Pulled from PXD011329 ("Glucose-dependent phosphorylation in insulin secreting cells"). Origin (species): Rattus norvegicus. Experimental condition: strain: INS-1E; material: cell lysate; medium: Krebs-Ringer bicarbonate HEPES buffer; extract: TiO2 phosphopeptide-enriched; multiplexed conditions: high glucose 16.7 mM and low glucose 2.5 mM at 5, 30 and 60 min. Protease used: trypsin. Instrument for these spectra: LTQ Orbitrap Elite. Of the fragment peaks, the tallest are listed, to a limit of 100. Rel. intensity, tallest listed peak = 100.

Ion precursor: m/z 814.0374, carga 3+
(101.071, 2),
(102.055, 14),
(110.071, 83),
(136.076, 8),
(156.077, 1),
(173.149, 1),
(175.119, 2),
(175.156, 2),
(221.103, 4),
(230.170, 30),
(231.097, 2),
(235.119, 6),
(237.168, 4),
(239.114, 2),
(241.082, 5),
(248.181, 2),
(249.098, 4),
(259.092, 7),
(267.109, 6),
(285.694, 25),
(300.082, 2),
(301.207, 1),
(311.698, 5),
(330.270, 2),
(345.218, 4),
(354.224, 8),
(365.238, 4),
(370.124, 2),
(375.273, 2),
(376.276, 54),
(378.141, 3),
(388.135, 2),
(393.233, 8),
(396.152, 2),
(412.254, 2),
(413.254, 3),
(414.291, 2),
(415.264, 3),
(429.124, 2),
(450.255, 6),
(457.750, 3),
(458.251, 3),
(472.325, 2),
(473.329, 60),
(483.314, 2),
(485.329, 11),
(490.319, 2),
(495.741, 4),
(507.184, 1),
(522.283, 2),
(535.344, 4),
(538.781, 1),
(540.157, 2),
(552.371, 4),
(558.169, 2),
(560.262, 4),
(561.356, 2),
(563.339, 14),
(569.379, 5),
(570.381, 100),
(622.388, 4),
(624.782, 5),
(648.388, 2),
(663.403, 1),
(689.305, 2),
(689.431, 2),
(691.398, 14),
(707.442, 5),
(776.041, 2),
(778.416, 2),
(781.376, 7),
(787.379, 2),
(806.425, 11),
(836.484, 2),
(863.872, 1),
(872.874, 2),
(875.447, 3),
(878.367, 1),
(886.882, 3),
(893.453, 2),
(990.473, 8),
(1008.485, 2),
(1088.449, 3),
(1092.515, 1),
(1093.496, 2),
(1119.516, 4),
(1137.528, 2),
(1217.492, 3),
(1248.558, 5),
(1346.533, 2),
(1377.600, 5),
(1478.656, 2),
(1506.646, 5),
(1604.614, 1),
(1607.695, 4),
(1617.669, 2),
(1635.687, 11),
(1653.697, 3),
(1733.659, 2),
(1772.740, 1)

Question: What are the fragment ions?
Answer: 101.071 = immonium Q | 102.055 = immonium E | 110.071 = immonium H | 136.076 = immonium Y | 230.170 = whole tag | 231.097 = internal-EE-28 | 235.119 = internal-HP | 237.168 = y2^2 | 239.114 = internal-EH-28 | 241.082 = internal-EE-18 | 249.098 = internal-EH-18 | 259.092 = internal-EE | 267.109 = internal-EH | 285.694 = y3^2 | 354.224 = y4^2 | 365.238 = a1 | 370.124 = internal-EEE-18 | 376.276 = y1 | 378.141 = internal-EEH-18 | 388.135 = internal-EEE | 393.233 = b1 | 396.152 = internal-EEH | 450.255 = b2 | 473.329 = y2 | 535.344 = a3 | 538.781 = y7-18^2 | 552.371 = y3-18 | 563.339 = b3 | 570.381 = y3 | 663.403 = a4 | 689.431 = y4-18 | 691.398 = b4 | 707.442 = y4 | 781.376 = p-98^3 | 806.425 = b5 | 836.484 = y5 | 875.447 = b6-98 | 886.882 = b13-98^2 | 990.473 = b7-98 | 1088.449 = b7 | 1119.516 = b8-98 | 1217.492 = b8 | 1248.558 = b9-98 | 1346.533 = b9 | 1377.600 = b10-98 | 1506.646 = b11-98 | 1604.614 = b11 | 1635.687 = b12-98 | 1733.659 = b12 | 1772.740 = b13-98

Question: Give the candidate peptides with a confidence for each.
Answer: [TMT6plex]-YGLQDS[Phospho]DEEEEEHPPK[TMT6plex]
Confidence: 99%
Close rivals: -

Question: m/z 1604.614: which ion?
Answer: That peak, m/z 1604.614, is b11: the first 11 residues (YGLQDSDEEEE), charge 1+.